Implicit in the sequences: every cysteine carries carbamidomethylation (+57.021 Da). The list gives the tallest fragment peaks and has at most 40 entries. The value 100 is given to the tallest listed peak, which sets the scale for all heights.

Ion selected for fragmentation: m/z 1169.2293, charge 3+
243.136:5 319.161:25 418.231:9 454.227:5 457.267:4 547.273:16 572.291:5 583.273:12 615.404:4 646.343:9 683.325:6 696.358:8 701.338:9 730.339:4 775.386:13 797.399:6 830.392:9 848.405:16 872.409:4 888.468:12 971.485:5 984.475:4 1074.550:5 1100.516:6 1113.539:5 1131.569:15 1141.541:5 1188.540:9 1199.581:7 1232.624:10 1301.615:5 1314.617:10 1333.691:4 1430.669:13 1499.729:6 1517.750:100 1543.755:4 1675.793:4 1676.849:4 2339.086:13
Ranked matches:
1. TLLEDEFPNELEITGEGTPSTTGWLEVEVN(+0.98)GK, probability 0.95
Monoisotopic mass: 3504.6672 Da; Precursor mass error: -0.3 ppm; Matched intensity: 78%; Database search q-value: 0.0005; Precursor neutral mass: 3504.666 Da
Fragment annotation:
- y(14), 1517.75
- y(3), 319.16
- y(5), 547.27
- b(7), 848.41
- y(10), 1131.57
- y(7), 775.39
- b(12), 1430.67
- internal PNELE, 583.27
- y(8), 888.47
- y(11), 1232.62
- y(4), 418.23
- b(10), 1188.54
- b(7)-H2O, 830.39
- y(6), 646.34
- b(6), 701.34
- internal PNELEI, 696.36
- b(6)-H2O, 683.33
- y(14)-H2O, 1499.73
- y(9), 1074.55
- b(5), 572.29
- internal LE, 243.14
- internal PNEL, 454.23
- b(13), 1543.76
- b(4), 457.27

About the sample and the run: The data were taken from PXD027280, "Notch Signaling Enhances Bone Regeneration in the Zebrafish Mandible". The sample material stems from Danio rerio. Conditions of this sample: material: regenerating mandible tissue. Enzyme used for proteolysis: trypsin. Acquisition instrument: Q Exactive HF. Multiply charged fragments may be listed at their singly charged m/z, since the data were charge-deconvoluted.